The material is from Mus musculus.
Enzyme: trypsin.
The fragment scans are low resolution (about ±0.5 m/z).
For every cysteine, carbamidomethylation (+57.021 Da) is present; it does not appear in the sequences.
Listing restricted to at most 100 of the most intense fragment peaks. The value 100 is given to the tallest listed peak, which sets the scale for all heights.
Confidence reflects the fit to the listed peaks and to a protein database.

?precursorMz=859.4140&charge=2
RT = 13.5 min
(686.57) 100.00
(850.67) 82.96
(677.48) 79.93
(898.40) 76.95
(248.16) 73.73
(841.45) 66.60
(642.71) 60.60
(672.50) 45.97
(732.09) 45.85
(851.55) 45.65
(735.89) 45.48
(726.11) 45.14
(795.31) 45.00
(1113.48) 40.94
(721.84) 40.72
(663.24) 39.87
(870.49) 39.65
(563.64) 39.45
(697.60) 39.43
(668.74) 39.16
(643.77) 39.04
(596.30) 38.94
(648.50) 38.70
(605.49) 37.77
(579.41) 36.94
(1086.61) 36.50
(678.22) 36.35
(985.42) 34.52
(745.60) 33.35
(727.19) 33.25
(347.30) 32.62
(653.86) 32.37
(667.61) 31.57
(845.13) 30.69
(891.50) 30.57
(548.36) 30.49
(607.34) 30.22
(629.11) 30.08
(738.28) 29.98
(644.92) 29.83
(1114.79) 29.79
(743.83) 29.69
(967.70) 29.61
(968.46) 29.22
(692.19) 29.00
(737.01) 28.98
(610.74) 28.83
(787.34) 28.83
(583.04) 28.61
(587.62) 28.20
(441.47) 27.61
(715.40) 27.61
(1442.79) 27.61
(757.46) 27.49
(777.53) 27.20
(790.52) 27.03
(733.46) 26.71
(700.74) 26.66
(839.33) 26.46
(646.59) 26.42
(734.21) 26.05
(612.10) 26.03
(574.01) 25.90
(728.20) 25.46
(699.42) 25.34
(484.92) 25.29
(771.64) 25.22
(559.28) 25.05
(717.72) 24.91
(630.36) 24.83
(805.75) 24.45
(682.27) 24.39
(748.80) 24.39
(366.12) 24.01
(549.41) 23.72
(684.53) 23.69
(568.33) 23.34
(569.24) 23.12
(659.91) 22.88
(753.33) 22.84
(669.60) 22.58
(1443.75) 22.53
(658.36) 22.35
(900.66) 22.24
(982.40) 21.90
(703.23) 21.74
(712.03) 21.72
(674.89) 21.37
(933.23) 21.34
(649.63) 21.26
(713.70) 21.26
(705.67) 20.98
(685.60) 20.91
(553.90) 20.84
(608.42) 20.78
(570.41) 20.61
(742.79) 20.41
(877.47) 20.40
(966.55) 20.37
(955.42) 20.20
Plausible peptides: {"GRASSHSSQSQGGGSVTK": 0.99}
Mods: none | Molecular formula: C66H112N26O28 | Precursor mass error: -0.3 ppm | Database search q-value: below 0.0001 | From protein: Prelamin-A/C (Lmna, P48678) | Protein's organism: Mus musculus | Order not shown by the fragments: G1-H6, S7-Q9, G13-S15, T17-K18
Peak annotations: 248.16 -> y2+, 347.30 -> y3+, 548.36 -> y6+, 568.33 -> a6+, 596.30 -> b6+, 715.40 -> y8-H2O+, 733.46 -> y8+, 735.89 -> b16++, 753.33 -> b8-NH3+, 850.67 -> p-H2O++, 898.40 -> b9+, 985.42 -> b10+, 1113.48 -> b11+